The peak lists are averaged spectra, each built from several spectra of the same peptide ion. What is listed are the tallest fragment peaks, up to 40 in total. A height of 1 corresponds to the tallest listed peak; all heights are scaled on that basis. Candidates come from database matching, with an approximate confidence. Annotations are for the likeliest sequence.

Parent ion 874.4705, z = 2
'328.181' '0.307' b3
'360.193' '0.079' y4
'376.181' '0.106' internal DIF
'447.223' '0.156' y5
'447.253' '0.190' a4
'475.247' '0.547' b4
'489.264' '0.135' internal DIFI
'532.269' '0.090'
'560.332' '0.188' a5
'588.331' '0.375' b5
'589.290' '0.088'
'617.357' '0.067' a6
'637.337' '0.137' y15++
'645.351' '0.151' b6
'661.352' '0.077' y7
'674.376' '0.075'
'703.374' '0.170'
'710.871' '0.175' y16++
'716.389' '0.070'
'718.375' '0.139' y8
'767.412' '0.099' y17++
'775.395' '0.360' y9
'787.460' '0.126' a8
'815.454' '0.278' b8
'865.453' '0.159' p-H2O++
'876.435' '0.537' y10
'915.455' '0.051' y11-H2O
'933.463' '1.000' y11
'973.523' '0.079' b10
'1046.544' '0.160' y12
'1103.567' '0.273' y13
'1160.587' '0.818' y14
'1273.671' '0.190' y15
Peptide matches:
1) VDIFIGGIGTGGTISGAGR - secure
Formula: C76H126N22O25
Cleavages seen: 13 of 18

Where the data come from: Sample: Zea mays. Ions fragmented via CID.